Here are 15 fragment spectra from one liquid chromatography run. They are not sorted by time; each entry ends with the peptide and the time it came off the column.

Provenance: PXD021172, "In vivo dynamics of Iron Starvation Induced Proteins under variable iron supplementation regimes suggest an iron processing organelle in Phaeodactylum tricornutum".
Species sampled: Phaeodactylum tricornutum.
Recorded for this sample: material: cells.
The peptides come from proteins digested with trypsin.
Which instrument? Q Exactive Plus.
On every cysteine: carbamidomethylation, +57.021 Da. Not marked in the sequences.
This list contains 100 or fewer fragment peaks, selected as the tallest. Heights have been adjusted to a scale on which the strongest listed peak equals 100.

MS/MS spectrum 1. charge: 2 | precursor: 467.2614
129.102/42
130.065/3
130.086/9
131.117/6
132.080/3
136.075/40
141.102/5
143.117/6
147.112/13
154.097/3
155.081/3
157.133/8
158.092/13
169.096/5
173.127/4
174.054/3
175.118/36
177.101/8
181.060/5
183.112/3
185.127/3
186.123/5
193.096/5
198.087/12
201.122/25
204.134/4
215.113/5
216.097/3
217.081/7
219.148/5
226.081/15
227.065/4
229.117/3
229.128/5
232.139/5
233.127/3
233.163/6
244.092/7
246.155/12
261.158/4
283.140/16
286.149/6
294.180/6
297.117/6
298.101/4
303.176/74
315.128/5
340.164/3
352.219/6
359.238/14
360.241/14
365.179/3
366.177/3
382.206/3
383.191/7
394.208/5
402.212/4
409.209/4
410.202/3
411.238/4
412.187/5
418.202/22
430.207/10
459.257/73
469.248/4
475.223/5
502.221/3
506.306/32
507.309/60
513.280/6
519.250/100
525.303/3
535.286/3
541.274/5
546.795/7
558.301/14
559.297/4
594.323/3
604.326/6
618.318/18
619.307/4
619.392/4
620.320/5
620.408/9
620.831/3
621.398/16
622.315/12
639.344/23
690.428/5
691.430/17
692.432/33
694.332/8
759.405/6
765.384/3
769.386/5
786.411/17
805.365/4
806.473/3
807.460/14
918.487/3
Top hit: QDAIFIAR
Chance of being right: 0.99
Alternative assignments: none close
Annotation: y1-NH3 158.092; y1 175.118; a2 216.097; b2-H2O 226.081; b2-NH3 227.065; y2-NH3 229.128; b2 244.092; y2 246.155; b3-H2O 297.117; b3-NH3 298.101; b3 315.128; y3 359.238; b4-H2O 410.202; y4 506.306; y5 619.392; y6 690.428; b7 759.405
RT (min): 37.4

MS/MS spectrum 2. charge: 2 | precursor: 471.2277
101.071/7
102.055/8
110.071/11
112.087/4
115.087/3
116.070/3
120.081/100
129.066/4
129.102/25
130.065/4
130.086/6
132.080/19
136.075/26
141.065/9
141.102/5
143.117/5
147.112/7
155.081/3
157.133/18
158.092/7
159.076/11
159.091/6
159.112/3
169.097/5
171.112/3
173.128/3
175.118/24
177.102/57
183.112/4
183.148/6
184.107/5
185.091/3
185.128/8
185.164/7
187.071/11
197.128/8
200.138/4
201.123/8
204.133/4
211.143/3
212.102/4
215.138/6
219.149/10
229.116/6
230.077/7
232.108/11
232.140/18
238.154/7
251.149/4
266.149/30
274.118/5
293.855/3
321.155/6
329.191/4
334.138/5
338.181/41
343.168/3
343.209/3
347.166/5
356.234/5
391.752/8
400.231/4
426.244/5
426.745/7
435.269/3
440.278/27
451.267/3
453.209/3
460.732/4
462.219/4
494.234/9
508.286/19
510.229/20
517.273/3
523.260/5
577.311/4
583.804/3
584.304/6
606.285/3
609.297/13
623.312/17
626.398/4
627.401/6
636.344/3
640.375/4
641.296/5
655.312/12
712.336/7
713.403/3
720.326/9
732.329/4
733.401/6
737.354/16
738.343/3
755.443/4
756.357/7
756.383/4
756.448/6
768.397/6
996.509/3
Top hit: QTAFFDGR
Chance of being right: 0.99
Alternative assignments: none close
Annotation: a1 101.071; immonium R-NH3 112.087; immonium F 120.081; y1-NH3 158.092; y1 175.118; b2-H2O 212.102; y2 232.140; y5^2 321.155; y3 347.166; precursor-H2O^2 462.219; y4 494.234; y5 641.296; y6 712.336
RT (min): 31.4

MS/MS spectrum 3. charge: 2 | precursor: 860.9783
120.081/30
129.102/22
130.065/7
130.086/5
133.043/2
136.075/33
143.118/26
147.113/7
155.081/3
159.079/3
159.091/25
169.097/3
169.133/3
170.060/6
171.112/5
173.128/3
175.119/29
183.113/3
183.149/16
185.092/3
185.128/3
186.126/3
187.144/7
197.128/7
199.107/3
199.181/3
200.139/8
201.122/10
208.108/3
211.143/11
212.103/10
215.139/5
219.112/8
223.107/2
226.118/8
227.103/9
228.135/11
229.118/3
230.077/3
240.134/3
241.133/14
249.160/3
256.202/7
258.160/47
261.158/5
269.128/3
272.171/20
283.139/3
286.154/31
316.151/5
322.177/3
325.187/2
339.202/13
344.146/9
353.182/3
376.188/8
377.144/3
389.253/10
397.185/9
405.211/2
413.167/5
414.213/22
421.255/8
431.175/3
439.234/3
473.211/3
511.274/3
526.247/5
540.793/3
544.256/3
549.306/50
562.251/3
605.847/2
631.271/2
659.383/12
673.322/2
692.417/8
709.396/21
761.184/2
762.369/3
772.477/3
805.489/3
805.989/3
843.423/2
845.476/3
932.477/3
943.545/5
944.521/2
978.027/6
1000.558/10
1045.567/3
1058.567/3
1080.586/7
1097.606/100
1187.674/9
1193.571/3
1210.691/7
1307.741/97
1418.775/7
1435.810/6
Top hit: WVQPLPGGNLGNVTIR
Chance of being right: 0.99
Alternative assignments: none close
Annotation: internal-LG-CO 143.118; internal-PG 155.081; immonium W 159.091; internal-LG 171.112; internal-VT-CO 173.128; y1 175.119; internal-VT-H2O 183.113; internal-PL-CO 183.149; internal-TI-CO 187.144; internal-TI-H2O 197.128; internal-VQ-CO 200.139; internal-VT 201.122; internal-PL 211.143; internal-PGG 212.103; internal-TI 215.139; internal-QP 226.118; internal-VQ 228.135; a2 258.160; b2 286.154; internal-VQP 325.187; internal-QPL 339.202; y3 389.253; b3-NH3 397.185; b3 414.213; y11-NH3^2 540.793; y11^2 549.306; y12^2 605.847; y6 659.383; y14-H2O^2 709.396; y10 1000.558; y11-NH3 1080.586; y11 1097.606; y12 1210.691; y13 1307.741; y14-NH3 1418.775; y14 1435.810
RT (min): 57.6

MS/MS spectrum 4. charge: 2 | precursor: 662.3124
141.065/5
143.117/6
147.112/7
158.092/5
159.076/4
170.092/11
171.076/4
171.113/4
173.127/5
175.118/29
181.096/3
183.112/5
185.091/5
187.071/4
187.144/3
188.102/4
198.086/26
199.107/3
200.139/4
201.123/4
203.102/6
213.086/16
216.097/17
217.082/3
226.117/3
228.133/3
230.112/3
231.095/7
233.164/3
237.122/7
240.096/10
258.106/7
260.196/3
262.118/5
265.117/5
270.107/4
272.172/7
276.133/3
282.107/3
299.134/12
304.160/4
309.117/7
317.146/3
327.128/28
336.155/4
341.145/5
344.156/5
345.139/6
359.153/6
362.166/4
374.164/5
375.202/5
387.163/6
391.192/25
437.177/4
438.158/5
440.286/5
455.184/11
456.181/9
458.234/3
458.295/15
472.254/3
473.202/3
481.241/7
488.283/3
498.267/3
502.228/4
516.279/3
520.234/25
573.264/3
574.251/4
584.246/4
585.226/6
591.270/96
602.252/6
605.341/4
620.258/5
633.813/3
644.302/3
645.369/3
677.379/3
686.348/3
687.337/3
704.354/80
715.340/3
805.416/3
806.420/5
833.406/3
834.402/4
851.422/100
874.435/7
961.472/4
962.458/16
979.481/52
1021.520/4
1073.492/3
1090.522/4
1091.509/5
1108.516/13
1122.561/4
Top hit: GGTEQFIAESER
Chance of being right: 0.99
Alternative assignments: none close
Annotation: internal-GT-H2O 141.065; y1-NH3 158.092; internal-GT 159.076; y1 175.118; a3 188.102; b3-H2O 198.086; internal-TE-CO 203.102; internal-TE-H2O 213.086; b3 216.097; internal-ES 217.082; internal-EQ-CO 230.112; internal-TE 231.095; internal-EQ-H2O 240.096; internal-EQ 258.106; internal-QF 276.133; y2 304.160; a4 317.146; b4-H2O 327.128; internal-TEQ-H2O 341.145; b4 345.139; internal-TEQ 359.153; y3-NH3 374.164; y3 391.192; b5-H2O 455.184; b5 473.202; y8-H2O^2 481.241; y4-H2O 502.228; y4 520.234; y5-H2O 573.264; y5 591.270; b6-H2O 602.252; y6-H2O 686.348; y6 704.354; b7-H2O 715.340; y7-H2O 833.406; y7-NH3 834.402; y7 851.422; y8-H2O 961.472; y8-NH3 962.458; y8 979.481; y9 1108.516
RT (min): 30.7

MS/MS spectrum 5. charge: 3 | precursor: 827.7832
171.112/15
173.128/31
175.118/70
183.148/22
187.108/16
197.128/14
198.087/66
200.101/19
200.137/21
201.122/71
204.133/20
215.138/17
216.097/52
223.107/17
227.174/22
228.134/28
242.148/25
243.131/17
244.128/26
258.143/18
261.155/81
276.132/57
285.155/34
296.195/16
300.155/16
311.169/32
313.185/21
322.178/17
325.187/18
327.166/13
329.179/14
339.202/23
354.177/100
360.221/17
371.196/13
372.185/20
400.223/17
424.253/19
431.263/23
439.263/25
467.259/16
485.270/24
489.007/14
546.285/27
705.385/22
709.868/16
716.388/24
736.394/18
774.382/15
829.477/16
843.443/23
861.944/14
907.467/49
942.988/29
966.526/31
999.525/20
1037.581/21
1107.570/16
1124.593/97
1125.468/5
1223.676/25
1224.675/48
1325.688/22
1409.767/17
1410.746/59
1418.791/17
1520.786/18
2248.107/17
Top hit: GVQSILAGAFQWVSAHLAVDAVGGK
Chance of being right: 0.99
Alternative assignments: none close
Annotation: y2-NH3 187.108; internal-AGA 200.101; y2 204.133; internal-AVG 228.134; internal-LAG 242.148; y3-NH3 244.128; internal-VSA 258.143; y3 261.155; internal-GAF 276.132; b3 285.155; internal-QSI-H2O 311.169; internal-LAGA 313.185; internal-QSI 329.179; b4-H2O 354.177; y4 360.221; b4 372.185; y5 431.263; b5-H2O 467.259; b5 485.270; y6 546.285; y14^2 705.385; y8 716.388; y9 829.477; y10 966.526; y11 1037.581; y12-NH3 1107.570; y12 1124.593; y13 1223.676; y14 1409.767; y15-NH3 1520.786
RT (min): 96.3

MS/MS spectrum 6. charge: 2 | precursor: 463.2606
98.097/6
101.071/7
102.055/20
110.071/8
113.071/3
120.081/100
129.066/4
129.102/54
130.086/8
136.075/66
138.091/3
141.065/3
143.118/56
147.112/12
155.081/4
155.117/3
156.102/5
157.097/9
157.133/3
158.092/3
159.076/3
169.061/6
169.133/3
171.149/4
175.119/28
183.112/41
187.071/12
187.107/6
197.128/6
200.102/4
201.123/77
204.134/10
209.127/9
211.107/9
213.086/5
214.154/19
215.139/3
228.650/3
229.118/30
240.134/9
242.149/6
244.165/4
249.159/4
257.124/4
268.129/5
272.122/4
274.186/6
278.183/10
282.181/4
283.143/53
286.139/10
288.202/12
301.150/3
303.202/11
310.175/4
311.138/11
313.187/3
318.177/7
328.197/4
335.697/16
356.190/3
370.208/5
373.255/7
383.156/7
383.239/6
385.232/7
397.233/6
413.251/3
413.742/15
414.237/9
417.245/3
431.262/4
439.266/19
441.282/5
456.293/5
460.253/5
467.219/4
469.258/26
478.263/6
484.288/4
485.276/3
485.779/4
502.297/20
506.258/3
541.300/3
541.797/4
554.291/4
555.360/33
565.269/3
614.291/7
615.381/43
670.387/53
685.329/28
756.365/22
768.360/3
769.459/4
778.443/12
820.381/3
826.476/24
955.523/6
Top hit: FYLAQGVK
Chance of being right: 0.99
Alternative assignments: none close
Annotation: immonium Q 101.071; immonium F 120.081; y1-H2O 129.102; y1-NH3 130.086; immonium Y 136.075; y1 147.112; internal-AQG 257.124; a2 283.143; y3 303.202; b2 311.138; internal-LAQ 313.187; internal-AQGV 356.190; internal-LAQG 370.208; y4-H2O 413.251; y4-NH3 414.237; y4 431.262; y5-NH3 485.276; y5 502.297; y6 615.381; y7 778.443
RT (min): 34.0

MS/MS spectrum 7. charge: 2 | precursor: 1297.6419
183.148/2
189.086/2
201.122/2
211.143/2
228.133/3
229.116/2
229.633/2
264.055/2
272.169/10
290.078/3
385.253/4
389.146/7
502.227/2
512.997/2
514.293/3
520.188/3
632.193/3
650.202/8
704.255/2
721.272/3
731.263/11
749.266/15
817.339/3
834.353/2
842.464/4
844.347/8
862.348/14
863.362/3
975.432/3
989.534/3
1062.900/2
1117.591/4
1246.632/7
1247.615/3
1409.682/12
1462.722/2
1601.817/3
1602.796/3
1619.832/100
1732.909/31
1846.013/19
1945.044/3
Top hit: TGSDCEVILPLYEQFGASIEIPR
Chance of being right: 0.99
Alternative assignments: none close
Annotation: internal-LP-CO 183.148; internal-SI 201.122; internal-LP 211.143; internal-EV 229.116; y2 272.169; internal-CE 290.078; y3 385.253; internal-CEV 389.146; internal-CEVI 502.227; y4 514.293; b6-H2O 632.193; b6 650.202; a7 721.272; b7-H2O 731.263; b7 749.266; a8 834.353; y8 842.464; b8-H2O 844.347; b8 862.348; b9 975.432; y9 989.534; y10 1117.591; y11 1246.632; y12 1409.682; y14-H2O 1601.817; y14-NH3 1602.796; y14 1619.832; y15 1732.909; y16 1846.013; y17 1945.044
RT (min): 83.2

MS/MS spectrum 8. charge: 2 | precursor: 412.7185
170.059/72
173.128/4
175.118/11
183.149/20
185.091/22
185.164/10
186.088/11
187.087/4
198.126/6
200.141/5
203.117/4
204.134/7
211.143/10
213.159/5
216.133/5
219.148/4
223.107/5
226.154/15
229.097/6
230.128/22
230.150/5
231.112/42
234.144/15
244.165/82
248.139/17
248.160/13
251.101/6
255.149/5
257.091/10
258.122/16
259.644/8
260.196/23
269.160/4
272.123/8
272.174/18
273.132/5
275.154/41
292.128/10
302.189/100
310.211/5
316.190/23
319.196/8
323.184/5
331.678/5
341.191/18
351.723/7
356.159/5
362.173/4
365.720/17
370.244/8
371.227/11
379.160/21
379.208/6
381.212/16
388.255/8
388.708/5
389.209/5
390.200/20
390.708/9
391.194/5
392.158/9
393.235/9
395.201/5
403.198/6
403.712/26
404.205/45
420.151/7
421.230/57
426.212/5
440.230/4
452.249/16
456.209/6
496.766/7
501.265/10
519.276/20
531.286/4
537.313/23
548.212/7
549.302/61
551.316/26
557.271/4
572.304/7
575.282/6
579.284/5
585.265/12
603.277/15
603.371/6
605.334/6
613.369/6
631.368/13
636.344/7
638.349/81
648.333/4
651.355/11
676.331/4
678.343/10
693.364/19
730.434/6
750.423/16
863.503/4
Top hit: QFPAFSK
Chance of being right: 0.95
Alternative assignments: none close
Annotation: y2-H2O 216.133; y2 234.144; a2 248.139; b2-H2O 258.122; y5^2 275.154; b3-NH3 356.159; y3 381.212; precursor-H2O^2 403.712; precursor-NH3^2 404.205; b4-H2O 426.212; y4 452.249; y5-H2O 531.286; y5 549.302
RT (min): 33.2

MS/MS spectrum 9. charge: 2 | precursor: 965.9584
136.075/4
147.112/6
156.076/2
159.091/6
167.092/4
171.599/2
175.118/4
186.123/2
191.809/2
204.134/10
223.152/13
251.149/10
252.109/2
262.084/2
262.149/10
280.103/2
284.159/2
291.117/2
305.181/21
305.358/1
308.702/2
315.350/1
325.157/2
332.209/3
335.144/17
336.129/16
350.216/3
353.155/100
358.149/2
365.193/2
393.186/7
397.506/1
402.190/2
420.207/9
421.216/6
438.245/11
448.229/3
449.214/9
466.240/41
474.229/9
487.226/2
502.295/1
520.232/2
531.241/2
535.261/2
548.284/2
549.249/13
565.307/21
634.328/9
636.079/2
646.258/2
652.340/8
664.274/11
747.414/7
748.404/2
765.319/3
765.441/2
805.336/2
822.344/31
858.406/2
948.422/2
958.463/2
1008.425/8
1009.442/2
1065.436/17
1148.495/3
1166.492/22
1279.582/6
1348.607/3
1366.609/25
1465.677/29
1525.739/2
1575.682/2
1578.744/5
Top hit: TNHIVSITGWGTDEDTGK
Chance of being right: 0.99
Alternative assignments: none close
Annotation: y1 147.112; immonium W 159.091; y2-H2O 186.123; y2 204.134; internal-HI-CO 223.152; internal-HI 251.149; internal-NH 252.109; y3 305.181; a3 325.157; b3-H2O 335.144; b3-NH3 336.129; internal-HIV 350.216; b3 353.155; internal-NHI 365.193; y4 420.207; a4 438.245; b4-H2O 448.229; b4-NH3 449.214; b4 466.240; y5-H2O 531.241; b5-NH3 548.284; y5 549.249; b5 565.307; b12^2 634.328; b6 652.340; y6 664.274; b7-H2O 747.414; y7 765.319; y8 822.344; y16^2 858.406; y9 1008.425; y10 1065.436; y11 1166.492; y12 1279.582; y13-H2O 1348.607; y13 1366.609; y14 1465.677
RT (min): 41.7

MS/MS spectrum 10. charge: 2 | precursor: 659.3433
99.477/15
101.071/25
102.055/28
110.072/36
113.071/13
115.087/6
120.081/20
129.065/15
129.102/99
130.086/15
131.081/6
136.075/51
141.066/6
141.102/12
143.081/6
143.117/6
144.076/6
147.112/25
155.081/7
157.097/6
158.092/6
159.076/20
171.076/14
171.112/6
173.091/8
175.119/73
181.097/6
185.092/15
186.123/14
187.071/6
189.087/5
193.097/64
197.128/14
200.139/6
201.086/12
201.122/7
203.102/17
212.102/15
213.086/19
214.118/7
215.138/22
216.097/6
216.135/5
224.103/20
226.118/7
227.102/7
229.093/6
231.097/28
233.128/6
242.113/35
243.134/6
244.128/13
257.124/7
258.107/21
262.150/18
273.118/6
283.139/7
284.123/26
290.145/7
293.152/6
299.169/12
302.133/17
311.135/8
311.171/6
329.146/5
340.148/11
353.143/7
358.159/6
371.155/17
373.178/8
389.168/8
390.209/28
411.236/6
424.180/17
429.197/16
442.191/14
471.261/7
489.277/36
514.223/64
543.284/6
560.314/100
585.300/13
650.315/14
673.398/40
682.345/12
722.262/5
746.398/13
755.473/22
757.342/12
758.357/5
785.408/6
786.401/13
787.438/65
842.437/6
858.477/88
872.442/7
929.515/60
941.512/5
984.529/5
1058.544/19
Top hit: ASTEAANIAVQSR
Chance of being right: 0.99
Alternative assignments: none close
Annotation: immonium Q 101.071; immonium E 102.055; a2 131.081; b2-H2O 141.066; y1-NH3 158.092; b2 159.076; y1 175.119; b3-H2O 242.113; internal-AAN 257.124; y2 262.150; internal-TEA-H2O 284.123; internal-ANI 299.169; internal-TEA 302.133; b4-H2O 371.155; y3-NH3 373.178; b4 389.168; y3 390.209; b5-H2O 442.191; y4 489.277; y5-NH3 543.284; y5 560.314; y6 673.398; y7 787.438; y8 858.477; y9 929.515
RT (min): 22.3

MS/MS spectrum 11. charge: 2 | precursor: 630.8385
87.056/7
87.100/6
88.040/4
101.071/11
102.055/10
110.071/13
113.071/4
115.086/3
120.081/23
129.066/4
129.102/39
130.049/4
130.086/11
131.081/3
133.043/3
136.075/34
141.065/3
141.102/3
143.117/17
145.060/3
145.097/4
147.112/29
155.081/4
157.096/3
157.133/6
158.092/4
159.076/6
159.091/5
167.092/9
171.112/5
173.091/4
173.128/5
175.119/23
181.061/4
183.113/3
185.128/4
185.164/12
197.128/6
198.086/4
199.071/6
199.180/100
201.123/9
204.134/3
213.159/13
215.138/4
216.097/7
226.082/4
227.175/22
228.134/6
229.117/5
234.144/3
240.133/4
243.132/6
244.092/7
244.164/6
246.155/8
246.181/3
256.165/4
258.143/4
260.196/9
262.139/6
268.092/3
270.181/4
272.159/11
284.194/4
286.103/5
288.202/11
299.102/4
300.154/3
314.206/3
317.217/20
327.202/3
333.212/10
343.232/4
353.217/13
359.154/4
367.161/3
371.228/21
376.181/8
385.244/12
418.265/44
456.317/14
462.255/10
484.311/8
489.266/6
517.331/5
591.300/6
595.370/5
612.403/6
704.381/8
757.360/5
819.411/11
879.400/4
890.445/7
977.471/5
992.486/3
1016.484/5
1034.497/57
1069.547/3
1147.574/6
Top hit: LIGSADLEESVK
Chance of being right: 0.99
Alternative assignments: none close
Annotation: immonium D 88.040; immonium E 102.055; y1-H2O 129.102; y1-NH3 130.086; y1 147.112; internal-GSA-H2O 198.086; a2 199.180; internal-GSA 216.097; b2 227.175; internal-IGS-H2O 240.133; y2 246.181; internal-IGS 258.143; b3 284.194; internal-ADL 300.154; y3 333.212; a4 343.232; b4-H2O 353.217; b4 371.228; y4 462.255; y5 591.300; y6 704.381; y7 819.411; y8 890.445; y9 977.471; y10-H2O 1016.484; y10 1034.497; y11 1147.574
RT (min): 39.9

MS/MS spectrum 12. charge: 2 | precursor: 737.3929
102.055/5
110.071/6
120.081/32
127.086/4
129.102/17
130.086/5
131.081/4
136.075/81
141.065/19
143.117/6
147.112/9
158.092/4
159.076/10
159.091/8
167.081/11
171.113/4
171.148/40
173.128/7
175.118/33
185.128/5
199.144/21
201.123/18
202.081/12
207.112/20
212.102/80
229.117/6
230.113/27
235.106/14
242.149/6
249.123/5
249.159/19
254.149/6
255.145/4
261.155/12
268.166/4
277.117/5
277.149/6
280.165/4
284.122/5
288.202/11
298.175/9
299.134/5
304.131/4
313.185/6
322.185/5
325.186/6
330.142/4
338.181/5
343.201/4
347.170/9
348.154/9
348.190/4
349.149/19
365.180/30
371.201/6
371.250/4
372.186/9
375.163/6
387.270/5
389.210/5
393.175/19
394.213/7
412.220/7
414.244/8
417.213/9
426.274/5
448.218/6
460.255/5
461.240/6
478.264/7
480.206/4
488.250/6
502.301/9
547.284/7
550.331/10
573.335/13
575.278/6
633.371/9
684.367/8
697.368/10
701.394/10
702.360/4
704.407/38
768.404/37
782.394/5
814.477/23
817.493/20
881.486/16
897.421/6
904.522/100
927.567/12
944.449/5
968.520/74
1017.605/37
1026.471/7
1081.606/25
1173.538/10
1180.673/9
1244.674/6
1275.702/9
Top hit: GTAYISIAM[+15.9949]YVIR
Chance of being right: 0.99
Alternative assignments: none close
Annotation: a2 131.081; immonium Y 136.075; b2-H2O 141.065; y1-NH3 158.092; b2 159.076; y1 175.118; b3-H2O 212.102; b3 230.113; y2 288.202; internal-AYI 348.190; a4 365.180; b4-H2O 375.163; y3 387.270; b4 393.175; b5-H2O 488.250; y4 550.331; b6-H2O 575.278; y5-CH4SO 633.371; y5 697.368; y6-CH4SO 704.407; y6 768.404; y7-CH4SO 817.493; y7 881.486; y8-CH4SO 904.522; y8 968.520; y9-CH4SO 1017.605; y9 1081.606; y10-CH4SO 1180.673; y10 1244.674
Another precursor seems to contribute: VVSNFIIQALQNK, 2+, precursor 737.42. Ions: y1 147.112; b2 199.144; y2 261.155; y3 389.210; b5 547.284; y5 573.335; y6 701.394; y7 814.477; y11 1275.702
RT (min): 63.7

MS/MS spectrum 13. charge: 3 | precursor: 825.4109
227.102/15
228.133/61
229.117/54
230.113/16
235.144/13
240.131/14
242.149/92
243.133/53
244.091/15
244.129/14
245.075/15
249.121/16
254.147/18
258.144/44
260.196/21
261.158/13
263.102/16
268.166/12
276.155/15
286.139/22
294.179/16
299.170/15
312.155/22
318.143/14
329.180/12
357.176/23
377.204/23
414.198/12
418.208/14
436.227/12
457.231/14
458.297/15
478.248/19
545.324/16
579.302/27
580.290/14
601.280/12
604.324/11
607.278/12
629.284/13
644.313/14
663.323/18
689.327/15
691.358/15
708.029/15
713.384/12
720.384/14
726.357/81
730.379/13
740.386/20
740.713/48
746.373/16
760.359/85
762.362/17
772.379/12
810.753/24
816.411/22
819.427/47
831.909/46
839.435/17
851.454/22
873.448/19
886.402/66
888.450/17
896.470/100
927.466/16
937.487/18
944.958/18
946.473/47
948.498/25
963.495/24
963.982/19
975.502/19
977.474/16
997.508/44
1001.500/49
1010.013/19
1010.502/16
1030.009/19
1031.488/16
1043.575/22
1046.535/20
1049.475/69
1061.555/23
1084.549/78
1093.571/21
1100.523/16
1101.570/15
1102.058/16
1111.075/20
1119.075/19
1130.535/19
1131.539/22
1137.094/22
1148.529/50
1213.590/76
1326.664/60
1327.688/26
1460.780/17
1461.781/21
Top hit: IQWGSAGADYVIESTGIFTTTEK
Chance of being right: 0.99
Alternative assignments: none close
Annotation: b2 242.149; internal-GAD 244.091; y2-H2O 258.144; y2 276.155; y3 377.204; y4 478.248; y5 579.302; y13^2 713.384; y6 726.357; y7 839.435; b9 886.402; y8 896.470; y9 997.508; b10 1049.475; y10 1084.549; b11-H2O 1130.535; b11-H2O M+1 1131.539; b11 1148.529; y11 1213.590; y12 1326.664
RT (min): 75.7

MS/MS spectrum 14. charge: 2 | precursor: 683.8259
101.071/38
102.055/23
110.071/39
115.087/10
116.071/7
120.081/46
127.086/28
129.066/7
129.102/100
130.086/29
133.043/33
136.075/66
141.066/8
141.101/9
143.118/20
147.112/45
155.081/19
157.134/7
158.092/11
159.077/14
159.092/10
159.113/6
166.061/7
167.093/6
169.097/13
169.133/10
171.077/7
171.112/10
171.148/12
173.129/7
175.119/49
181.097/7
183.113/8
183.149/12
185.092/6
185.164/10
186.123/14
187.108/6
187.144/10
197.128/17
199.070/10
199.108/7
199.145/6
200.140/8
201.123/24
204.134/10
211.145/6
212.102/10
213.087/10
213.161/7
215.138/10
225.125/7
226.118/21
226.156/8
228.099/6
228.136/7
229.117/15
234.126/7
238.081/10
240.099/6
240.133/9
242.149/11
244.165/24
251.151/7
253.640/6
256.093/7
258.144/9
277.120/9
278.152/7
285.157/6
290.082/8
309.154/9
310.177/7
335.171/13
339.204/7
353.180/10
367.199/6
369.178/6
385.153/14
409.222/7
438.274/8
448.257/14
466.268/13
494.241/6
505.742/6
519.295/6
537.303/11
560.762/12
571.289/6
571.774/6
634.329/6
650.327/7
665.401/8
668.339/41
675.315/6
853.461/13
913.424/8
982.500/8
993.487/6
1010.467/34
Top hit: [-17.0265]-QLCEGKPGFGYK
Chance of being right: 0.99
Alternative assignments: none close
Annotation: immonium Q 101.071; immonium E 102.055; immonium F 120.081; y1-H2O 129.102; y1-NH3 130.086; immonium C(cam) 133.043; immonium Y 136.075; y1 147.112; a2 197.128; b2 225.125; y2 310.177; y3 367.199; b3 385.153; y5 571.289; y10^2 571.774; y6 668.339; precursor-NH3^2 675.315; y8 853.461; y9 982.500
RT (min): 39.0

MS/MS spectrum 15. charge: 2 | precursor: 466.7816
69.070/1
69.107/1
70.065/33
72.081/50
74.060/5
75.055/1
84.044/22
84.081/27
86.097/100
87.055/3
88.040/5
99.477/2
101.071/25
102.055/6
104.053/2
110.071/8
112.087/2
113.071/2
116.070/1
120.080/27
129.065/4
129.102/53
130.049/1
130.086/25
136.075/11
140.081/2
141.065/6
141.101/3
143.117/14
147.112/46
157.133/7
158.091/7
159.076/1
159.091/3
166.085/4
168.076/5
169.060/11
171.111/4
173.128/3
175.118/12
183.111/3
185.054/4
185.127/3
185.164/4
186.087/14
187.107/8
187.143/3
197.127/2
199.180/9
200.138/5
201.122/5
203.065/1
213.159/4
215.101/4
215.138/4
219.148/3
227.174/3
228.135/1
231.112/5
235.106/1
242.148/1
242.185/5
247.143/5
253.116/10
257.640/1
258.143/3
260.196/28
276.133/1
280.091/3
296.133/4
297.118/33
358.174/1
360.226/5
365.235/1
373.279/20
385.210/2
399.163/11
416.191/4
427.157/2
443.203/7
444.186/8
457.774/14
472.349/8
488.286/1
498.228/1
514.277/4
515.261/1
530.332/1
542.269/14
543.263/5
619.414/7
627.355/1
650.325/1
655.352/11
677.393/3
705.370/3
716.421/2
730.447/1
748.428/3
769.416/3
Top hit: QGQFVLLK
Chance of being right: 0.99
Alternative assignments: none close
Annotation: immonium V 72.081; immonium Q-NH3 84.044; immonium K-NH3 84.081; immonium L/I 86.097; a1 101.071; immonium F 120.080; y1-H2O 129.102; y1-NH3 130.086; y1 147.112; a2 158.091; b2-H2O 168.076; b2-NH3 169.060; internal-VL-CO 185.164; b2 186.087; internal-LL-CO 199.180; internal-VL 213.159; internal-FV-CO 219.148; internal-LL 227.174; y2-H2O 242.185; internal-FV 247.143; y2 260.196; internal-QF 276.133; b3-H2O 296.133; b3-NH3 297.118; internal-FVL 360.226; y3 373.279; b4-H2O 443.203; b4-NH3 444.186; precursor-H2O^2 457.774; y4 472.349; internal-QFVL 488.286; b5-H2O 542.269; y5 619.414; b6-H2O 655.352; y6-NH3 730.447; b7-NH3 769.416
RT (min): 41.4